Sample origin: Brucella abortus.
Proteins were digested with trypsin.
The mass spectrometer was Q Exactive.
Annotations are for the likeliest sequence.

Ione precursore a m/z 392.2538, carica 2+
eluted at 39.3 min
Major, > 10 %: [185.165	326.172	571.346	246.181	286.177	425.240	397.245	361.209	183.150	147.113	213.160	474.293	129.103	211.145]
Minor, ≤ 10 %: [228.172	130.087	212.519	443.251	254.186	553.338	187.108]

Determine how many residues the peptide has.
7 residues.

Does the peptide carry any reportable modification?
No, none.

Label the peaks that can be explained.
129.103 [y1-H2O], 130.087 [y1-NH3], 147.113 [y1], 183.150 [int PL-CO], 185.165 [a2], 211.145 [int PL], 213.160 [b2], 228.172 [y2-H2O], 246.181 [y2], 286.177 [y5++], 326.172 [int PLD], 361.209 [y3], 425.240 [int VPLD], 474.293 [y4], 553.338 [y5-H2O], 571.346 [y5]

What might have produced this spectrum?
LVPLDVK
Reliability: 99%
Alternatives: none found